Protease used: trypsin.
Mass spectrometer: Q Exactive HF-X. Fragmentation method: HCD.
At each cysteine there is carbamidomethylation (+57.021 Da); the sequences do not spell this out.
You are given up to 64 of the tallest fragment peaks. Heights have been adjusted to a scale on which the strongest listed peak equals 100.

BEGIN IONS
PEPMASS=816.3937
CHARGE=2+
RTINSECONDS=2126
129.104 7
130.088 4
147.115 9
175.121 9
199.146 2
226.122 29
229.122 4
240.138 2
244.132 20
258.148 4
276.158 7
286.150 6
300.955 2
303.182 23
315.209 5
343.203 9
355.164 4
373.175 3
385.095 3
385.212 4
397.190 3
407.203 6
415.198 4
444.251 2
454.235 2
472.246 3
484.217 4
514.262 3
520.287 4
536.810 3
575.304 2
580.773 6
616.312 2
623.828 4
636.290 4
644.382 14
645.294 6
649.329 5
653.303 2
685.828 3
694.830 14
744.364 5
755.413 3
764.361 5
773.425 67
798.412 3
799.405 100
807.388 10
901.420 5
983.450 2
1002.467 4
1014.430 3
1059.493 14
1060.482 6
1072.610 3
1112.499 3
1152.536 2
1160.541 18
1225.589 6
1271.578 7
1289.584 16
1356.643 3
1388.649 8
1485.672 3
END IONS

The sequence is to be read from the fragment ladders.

A precursor at m/z 816.3937 with charge 2+ means a neutral mass of 1630.773 Da.

From a start of water plus a proton (19.018), the y ions read from the C-terminal end:
y1 147.115: +128.097 = K
y2 276.158: +129.043 = E
y3 407.203: +131.045 = M
y4 520.287: +113.084 = L/I
y5 649.329: +129.042 = E
y6 764.361: +115.032 = D
y7 901.420: +137.059 = H
y8 1002.467: +101.047 = T
y9 1059.493: +57.026 = G
y10 1160.541: +101.048 = T
y11 1289.584: +129.043 = E
y12 1388.649: +99.065 = V
Subtract the last y ion from the whole peptide (MH+): 243.13 = tentatively D + K, or R + S, order unknown

Starting from a proton (1.007), the b series reads from the N-terminus:
b? 244.132: +243.125 = tentatively D + K, or R + S, order unknown
b? 343.203: +99.071 = V
b? 472.246: +129.043 = E
b? 983.450: +511.204 = an unassigned stretch
b? 1112.499: +129.049 = E
b? 1225.589: +113.090 = L/I
b? 1356.643: +131.054 = M
b? 1485.672: +129.029 = E
From the final b ion to the whole peptide (MH+ minus water): 128.10 = K

Putting the steps together: <243.125>VETGTHDELMEK. This is not a full sequence. L is written for L/I.

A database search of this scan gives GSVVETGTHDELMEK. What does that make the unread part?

- GSV: calculated 243.122, observed 243.125
Calculated mass 1630.751 Da; observed 1630.773 Da.

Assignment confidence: 0.99
Assigned peaks:
  129.104 y1-18
  130.088 y1-17
  147.115 y1
  199.146 int VV
  226.122 b3-18
  229.122 int VE
  244.132 b3
  258.148 y2-18
  276.158 y2
  315.209 a4
  343.203 b4
  397.190 int TGTH
  407.203 y3
  444.251 a5
  454.235 b5-18
  472.246 b5
  520.287 y4
  580.773 y10(2+)
  636.290 y11-18(2+)
  645.294 y11(2+)
  649.329 y5
  685.828 y12-18(2+)
  694.830 y12(2+)
  744.364 y13(2+)
  764.361 y6
  807.388 prec-18(2+)
  901.420 y7
  983.450 b10
  1002.467 y8
  1059.493 y9
  1112.499 b11
  1160.541 y10
  1225.589 b12
  1271.578 y11-18
  1289.584 y11
  1356.643 b13
  1388.649 y12
  1485.672 b14